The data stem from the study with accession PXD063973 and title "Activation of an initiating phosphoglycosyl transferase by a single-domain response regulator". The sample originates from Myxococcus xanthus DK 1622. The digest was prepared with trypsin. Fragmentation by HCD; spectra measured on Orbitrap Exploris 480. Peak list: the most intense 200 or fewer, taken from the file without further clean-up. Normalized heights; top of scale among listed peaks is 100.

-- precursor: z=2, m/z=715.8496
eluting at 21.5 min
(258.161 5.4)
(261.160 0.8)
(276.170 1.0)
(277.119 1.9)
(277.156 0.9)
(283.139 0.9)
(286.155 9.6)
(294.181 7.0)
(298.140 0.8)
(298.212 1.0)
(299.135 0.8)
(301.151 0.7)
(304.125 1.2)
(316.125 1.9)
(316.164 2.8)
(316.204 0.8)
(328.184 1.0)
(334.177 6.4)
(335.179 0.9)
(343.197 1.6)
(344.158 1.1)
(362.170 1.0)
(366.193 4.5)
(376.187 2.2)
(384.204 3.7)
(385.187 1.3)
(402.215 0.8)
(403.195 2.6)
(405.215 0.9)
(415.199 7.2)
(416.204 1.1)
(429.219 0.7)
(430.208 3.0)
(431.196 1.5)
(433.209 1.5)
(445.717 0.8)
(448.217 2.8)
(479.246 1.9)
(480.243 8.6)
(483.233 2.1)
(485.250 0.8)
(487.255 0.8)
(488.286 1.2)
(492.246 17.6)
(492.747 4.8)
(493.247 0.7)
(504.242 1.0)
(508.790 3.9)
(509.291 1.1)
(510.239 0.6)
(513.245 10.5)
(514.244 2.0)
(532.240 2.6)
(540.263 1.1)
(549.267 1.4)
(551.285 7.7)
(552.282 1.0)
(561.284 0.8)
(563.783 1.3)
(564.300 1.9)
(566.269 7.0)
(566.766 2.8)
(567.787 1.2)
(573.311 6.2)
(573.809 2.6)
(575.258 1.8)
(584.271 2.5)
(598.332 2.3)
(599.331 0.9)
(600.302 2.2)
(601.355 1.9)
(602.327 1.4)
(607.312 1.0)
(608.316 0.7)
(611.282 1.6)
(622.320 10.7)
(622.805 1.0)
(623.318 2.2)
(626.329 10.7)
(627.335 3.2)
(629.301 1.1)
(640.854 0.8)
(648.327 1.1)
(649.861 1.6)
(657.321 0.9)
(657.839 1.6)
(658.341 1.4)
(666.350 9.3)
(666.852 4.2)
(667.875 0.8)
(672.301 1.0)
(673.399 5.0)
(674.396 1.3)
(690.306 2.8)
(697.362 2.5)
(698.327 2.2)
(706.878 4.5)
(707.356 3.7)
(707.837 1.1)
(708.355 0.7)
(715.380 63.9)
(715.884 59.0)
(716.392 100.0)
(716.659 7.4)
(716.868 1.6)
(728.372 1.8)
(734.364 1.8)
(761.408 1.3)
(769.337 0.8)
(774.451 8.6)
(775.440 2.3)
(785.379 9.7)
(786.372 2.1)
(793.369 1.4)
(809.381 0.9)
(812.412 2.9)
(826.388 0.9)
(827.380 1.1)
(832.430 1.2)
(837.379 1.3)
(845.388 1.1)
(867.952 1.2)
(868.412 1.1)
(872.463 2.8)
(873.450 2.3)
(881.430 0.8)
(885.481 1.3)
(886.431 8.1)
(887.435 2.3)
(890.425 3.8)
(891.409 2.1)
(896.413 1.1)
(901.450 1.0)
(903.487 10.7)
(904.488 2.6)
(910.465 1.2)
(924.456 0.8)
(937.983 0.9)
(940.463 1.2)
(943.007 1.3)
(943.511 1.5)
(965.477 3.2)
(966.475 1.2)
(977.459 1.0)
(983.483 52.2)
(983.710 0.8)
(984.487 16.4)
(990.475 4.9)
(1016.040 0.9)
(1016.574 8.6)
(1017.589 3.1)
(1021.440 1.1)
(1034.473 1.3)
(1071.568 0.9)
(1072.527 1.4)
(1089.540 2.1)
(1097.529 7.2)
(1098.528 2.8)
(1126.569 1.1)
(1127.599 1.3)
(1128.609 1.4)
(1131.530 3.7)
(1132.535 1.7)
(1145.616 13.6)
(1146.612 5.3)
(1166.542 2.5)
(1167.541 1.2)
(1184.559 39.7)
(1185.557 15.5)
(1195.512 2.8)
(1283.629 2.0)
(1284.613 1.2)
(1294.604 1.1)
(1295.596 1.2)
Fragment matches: y2 +FK = 294.18, y4 +GE = 480.24, y5 +A = 551.29, y6 +A = 622.32, y7 +Y = 785.38, y8 +T = 886.43, y9 +P = 983.48, y9++ = 492.25, y10 +N = 1097.53, y10++ = 549.27, y11 +S = 1184.56, y12 +V = 1283.63, b3 +FVS = 334.18, b4 +N = 448.22, b7 +PTY = 809.38, y2-H2O = 276.17, y2-NH3 = 277.16, y3-H2O = 405.22, y9-H2O = 965.48, y10-H2O++ = 540.26, y11-H2O = 1166.54, y11-NH3++ = 584.27, b3-H2O = 316.16, b4-H2O = 430.21, b4-NH3 = 431.20, b10-H2O = 990.48, internal-EF = 277.12, internal-VSN-H2O = 283.14, internal-SNP = 299.14, internal-VSN = 301.15, internal-PTY-H2O = 344.16, internal-PTY = 362.17, internal-PTYA = 433.21, internal-PTYAA = 504.24, b3 isotope = 335.18, y9++ isotope = 492.75, y9++ 2nd isotope = 493.25, y6 isotope = 623.32, y8 isotope = 887.44, y9-H2O isotope = 966.48, y9 isotope = 984.49, y10 isotope = 1098.53, y11-H2O isotope = 1167.54, y11 isotope = 1185.56
Proposed sequence: FVSNPTYAAGEFK
ID confidence: 99%
Mods: none; Formula: C67H95N15O20; Explained intensity: 33%; Protein match: Uncharacterized protein (MXAN_6152, Q1CZ90); Taxon: Myxococcus xanthus; Stretches of unproven order: G10-E11, F12-K13